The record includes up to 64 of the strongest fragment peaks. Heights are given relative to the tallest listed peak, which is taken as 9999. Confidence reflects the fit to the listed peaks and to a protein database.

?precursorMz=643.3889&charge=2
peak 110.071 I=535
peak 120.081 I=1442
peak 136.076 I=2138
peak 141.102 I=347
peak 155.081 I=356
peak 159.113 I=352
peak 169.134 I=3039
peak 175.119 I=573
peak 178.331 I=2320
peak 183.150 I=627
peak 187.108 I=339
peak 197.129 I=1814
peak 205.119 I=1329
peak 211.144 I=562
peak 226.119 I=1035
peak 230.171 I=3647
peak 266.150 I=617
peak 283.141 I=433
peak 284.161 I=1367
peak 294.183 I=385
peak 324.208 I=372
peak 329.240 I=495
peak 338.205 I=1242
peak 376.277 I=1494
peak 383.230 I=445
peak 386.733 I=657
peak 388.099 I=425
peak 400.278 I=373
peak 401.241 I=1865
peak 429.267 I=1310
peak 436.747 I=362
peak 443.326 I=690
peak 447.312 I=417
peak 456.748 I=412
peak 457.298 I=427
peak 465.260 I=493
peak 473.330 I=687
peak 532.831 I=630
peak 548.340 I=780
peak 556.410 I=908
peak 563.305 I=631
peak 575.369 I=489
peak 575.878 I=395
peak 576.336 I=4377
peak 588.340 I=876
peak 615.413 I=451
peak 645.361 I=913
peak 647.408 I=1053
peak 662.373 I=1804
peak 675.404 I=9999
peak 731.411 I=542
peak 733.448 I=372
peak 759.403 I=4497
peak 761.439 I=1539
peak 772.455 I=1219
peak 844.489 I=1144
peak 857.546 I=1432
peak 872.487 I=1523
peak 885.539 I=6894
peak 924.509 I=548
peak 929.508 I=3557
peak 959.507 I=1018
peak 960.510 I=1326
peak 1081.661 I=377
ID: [TMT6plex]-AQFVPLPVSV, probability 99%
Elemental formula: C59[13C]4H101N12[15N]O15
Matched intensity: 45%
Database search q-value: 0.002
From protein: Alpha-2-HS-glycoprotein (AHSG, P12763)
Observed mass: 1284.763 Da
Cleavage: one end was not made by the enzyme
Stretches of unproven order: A1-Q2, P7-V8, S9-V10
Fragment matches: y2 205.12, y4 401.24, b2 429.27, b3 576.34, b4 675.40, b5 772.46, b6 885.54, b8 1081.66, y2-H2O 187.11, y4-H2O 383.23, a3 548.34, a4 647.41, a6 857.55, internal PVS-H2O 266.15, internal PVS 284.16, F immonium 120.08, tag ion 230.17

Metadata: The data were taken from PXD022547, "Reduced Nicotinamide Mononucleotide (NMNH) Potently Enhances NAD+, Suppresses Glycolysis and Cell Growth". Sample origin: Homo sapiens. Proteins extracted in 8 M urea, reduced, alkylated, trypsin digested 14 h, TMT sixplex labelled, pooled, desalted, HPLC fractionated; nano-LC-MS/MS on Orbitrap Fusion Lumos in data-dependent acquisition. The sample: material: cultured cells. Cleavage enzyme: trypsin. How were the spectra acquired? On Orbitrap Fusion Lumos, using HCD.